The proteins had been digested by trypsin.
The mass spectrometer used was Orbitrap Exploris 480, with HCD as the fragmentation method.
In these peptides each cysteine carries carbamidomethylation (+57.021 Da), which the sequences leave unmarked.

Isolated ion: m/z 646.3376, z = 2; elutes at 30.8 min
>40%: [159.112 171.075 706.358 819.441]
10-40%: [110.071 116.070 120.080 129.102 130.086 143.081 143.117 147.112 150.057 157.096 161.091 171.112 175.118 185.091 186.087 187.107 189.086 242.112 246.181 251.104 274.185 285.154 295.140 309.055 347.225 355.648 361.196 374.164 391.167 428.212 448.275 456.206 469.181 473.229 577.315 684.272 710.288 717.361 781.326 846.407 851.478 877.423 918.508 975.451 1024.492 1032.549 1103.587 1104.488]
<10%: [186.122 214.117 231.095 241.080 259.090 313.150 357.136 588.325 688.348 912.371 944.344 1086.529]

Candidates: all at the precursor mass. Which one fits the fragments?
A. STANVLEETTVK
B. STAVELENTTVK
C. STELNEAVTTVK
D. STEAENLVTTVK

Answer: A
Totals of matched b and y ions: 13 for A, 7 for B, 6 for C and 6 for D.

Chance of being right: 99%
Peak labels: y1-H2O 129.102, y1-NH3 130.086, y1 147.112, a2 161.091, b2-H2O 171.075, b2 189.086, b3-H2O 242.112, y2 246.181, ANV internal 285.154, y3 347.225, b4-NH3 357.136, b4 374.164, y4 448.275, b5-NH3 456.206, b5 473.229, y5 577.315, y6-H2O 688.348, y6 706.358, y7 819.441, y8 918.508, y9 1032.549, y10 1103.587